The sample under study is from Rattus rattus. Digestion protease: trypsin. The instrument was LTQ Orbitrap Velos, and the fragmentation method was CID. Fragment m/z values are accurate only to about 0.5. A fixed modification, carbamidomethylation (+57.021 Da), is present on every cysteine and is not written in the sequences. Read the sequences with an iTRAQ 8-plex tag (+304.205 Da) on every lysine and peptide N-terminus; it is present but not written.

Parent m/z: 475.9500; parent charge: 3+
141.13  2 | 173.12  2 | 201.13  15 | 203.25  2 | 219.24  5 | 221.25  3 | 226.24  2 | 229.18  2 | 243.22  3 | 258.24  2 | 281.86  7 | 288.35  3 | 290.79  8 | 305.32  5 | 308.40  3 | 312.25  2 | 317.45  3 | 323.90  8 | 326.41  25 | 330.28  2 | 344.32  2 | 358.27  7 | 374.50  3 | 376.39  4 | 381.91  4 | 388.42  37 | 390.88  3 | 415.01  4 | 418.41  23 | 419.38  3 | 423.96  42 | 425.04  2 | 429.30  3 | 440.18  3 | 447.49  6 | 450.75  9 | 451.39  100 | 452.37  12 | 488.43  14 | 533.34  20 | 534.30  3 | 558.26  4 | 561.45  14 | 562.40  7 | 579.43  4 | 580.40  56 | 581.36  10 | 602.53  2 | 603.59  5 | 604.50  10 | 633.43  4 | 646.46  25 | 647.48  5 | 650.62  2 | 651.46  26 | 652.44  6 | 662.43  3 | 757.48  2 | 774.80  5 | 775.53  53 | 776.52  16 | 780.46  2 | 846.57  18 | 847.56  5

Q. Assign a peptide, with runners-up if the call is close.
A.
1) IDLEAEK, 0.99

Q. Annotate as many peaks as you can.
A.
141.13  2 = unassigned | 173.12  2 = unassigned | 201.13  15 = unassigned | 203.25  2 = unassigned | 219.24  5 = unassigned | 221.25  3 = unassigned | 226.24  2 = y1(2+) | 229.18  2 = unassigned | 243.22  3 = unassigned | 258.24  2 = unassigned | 281.86  7 = unassigned | 288.35  3 = unassigned | 290.79  8 = y2(2+) | 305.32  5 = unassigned | 308.40  3 = unassigned | 312.25  2 = unassigned | 317.45  3 = unassigned | 323.90  8 = unassigned | 326.41  25 = y3(2+) | 330.28  2 = unassigned | 344.32  2 = unassigned | 358.27  7 = unassigned | 374.50  3 = unassigned | 376.39  4 = unassigned | 381.91  4 = unassigned | 388.42  37 = b4(2+) | 390.88  3 = y4(2+) | 415.01  4 = unassigned | 418.41  23 = b1 | 419.38  3 = b1 isotope | 423.96  42 = b5(2+) | 425.04  2 = unassigned | 429.30  3 = unassigned | 440.18  3 = unassigned | 447.49  6 = y5(2+) | 450.75  9 = unassigned | 451.39  100 = y1 | 452.37  12 = y1 isotope | 488.43  14 = b6(2+) | 533.34  20 = b2 | 534.30  3 = b2 isotope | 558.26  4 = unassigned | 561.45  14 = unassigned | 562.40  7 = unassigned | 579.43  4 = unassigned | 580.40  56 = y2 | 581.36  10 = y2 isotope | 602.53  2 = unassigned | 603.59  5 = unassigned | 604.50  10 = unassigned | 633.43  4 = y3-H2O | 646.46  25 = b3 | 647.48  5 = b3 isotope | 650.62  2 = unassigned | 651.46  26 = y3 | 652.44  6 = y3 isotope | 662.43  3 = unassigned | 757.48  2 = unassigned | 774.80  5 = unassigned | 775.53  53 = b4 | 776.52  16 = b4 isotope | 780.46  2 = y4 | 846.57  18 = b5 | 847.56  5 = b5 isotope

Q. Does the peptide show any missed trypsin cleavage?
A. No, none.

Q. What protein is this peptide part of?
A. NHL repeat containing 2 (Nhlrc2, A0ABK0M4I3, Rattus norvegicus), residues 304 to 310.

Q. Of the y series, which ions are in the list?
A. y1, y2, y3, y4 and y5.

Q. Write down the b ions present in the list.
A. b1, b2, b3, b4, b5 and b6.